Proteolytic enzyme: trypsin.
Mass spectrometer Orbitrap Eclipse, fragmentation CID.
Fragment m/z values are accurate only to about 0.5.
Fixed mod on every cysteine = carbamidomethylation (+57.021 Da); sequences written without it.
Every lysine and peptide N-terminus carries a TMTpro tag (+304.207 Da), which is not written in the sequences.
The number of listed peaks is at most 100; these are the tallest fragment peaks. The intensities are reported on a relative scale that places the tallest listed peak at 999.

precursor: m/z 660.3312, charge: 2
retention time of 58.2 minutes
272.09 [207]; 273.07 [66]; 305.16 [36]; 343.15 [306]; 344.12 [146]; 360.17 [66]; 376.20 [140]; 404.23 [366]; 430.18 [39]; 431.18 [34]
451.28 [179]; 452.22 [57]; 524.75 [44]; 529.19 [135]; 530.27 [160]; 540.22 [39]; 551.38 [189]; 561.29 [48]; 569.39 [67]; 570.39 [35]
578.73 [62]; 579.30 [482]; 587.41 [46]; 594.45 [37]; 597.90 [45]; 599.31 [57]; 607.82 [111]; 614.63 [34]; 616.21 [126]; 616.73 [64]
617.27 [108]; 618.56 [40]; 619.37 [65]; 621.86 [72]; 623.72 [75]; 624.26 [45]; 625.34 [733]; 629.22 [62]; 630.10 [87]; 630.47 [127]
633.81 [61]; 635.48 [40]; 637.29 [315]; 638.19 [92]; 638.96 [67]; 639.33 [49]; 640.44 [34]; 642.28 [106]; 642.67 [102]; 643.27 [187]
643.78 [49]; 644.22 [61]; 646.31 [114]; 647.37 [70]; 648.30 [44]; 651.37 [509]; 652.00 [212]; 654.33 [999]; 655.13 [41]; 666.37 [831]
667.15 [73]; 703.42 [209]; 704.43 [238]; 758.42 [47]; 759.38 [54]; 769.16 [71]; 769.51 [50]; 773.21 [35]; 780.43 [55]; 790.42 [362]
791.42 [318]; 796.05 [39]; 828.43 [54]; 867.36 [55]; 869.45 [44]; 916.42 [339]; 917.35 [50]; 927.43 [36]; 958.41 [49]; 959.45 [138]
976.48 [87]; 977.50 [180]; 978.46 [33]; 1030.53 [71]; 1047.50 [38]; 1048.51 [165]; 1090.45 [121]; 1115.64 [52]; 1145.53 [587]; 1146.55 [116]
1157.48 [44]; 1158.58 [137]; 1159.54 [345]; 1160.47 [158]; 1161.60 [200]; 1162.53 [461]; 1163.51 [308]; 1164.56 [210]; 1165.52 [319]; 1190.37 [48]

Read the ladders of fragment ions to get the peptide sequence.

The neutral mass is 1318.648 Da for the 2+ precursor at m/z 660.3312.

y ladder (C-terminus first), start = water + proton (19.018):
y(n) 540.22: +521.20 = unidentified residues
y(n) 654.33: +114.11 = N
y(n) 916.42: +262.09 = perhaps D + F, or D + M(+15.99), or M + M, or V + Y (order unknown)
Difference between MH+ and the last y ion: 403.24 = V with the terminal +304.21

With a proton (1.007) as the starting point, the b ladder from the N-terminus reads:
b1 404.23: +403.22 = V with the terminal +304.21
b2 551.38: +147.15 = F
b3 666.37: +114.99 = D
b4 780.43: +114.06 = N
b6 1030.53: +250.10 = perhaps H + L/I, or S + Y (order unknown)
b7 1145.53: +115.00 = D
MH+ minus water minus the last b ion: 156.11 = R

Putting the steps together: VFDN(250.10 Da)DR. This is not a full sequence.

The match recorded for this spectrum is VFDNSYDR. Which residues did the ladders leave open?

Gap 250.10 -> SY (250.095)
Total: 1318.648 Da calculated, 1318.648 Da from the precursor.

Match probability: 99%
Matched peaks: y5+ = 654.33 | b3+ = 666.37 | b7+ = 1145.53 | parent-H2O++ = 651.37 | b1+ = 404.23 | y7+ = 916.42 | y5-NH3+ = 637.29 | y2-H2O+ = 272.09 | b2+ = 551.38 | a1+ or y6-H2O++ = 376.20 | b7+ 13C = 1146.55 | y5-NH3+ 13C = 638.19 | b6+ = 1030.53 | b4+ = 780.43 | y7+ 13C = 917.35 | y4+ = 540.22